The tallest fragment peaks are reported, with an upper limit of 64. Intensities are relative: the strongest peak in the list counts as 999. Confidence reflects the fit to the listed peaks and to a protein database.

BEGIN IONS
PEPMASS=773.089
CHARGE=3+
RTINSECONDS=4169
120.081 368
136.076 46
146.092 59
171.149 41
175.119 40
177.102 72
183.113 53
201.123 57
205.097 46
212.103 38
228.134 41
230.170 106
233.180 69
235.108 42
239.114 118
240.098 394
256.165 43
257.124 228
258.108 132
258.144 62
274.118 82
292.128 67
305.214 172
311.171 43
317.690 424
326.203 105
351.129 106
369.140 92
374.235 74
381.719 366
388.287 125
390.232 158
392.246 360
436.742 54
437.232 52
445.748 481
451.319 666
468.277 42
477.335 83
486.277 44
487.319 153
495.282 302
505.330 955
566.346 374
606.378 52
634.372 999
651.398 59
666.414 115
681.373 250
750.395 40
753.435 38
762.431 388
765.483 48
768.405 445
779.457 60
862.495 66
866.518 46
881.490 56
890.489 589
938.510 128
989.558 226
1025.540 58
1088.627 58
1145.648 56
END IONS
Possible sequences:
1) [TMTpro]-SIEQQVVGFSGLSDDK[TMTpro] - 99%
PTMs: a TMTpro tag on the N-terminus and a TMTpro tag on K16; Calculated mass: 2316.2458 Da; Cleavages seen: 15 of 15; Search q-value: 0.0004; From protein: BAG family molecular chaperone regulator 5 (Bag5, Q5QJC9); Measured neutral mass: 2316.245 Da
Identified fragments:
F immonium 120.081
int GF-28 177.102
int LS-18 183.113
int LS 201.123
int GF 205.097
int QV 228.134
int FS 235.108
int EQ-18 240.098
int VVG 256.165
int QQ 257.124
int EQ 258.108
int SGL 258.144
int GFS-18 274.118
int GFS 292.128
tag ion 305.214
b1 392.246
y1 451.319
a2 477.335
b2-18 487.319
b2 505.330
y2 566.346
a3 606.378
b3 634.372
y3 681.373
y4-18 750.395
b4 762.431
y4 768.405
a5 862.495
y5 881.490
b5 890.489
y6 938.510
b6 989.558
y7 1025.540
b7 1088.627
b8 1145.648

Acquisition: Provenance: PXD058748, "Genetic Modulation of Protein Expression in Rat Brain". Species sampled: Rattus norvegicus. Recorded for this sample: material: whole brain. Proteolytic enzyme: trypsin. Mass spectrometer Orbitrap Fusion, fragmentation HCD.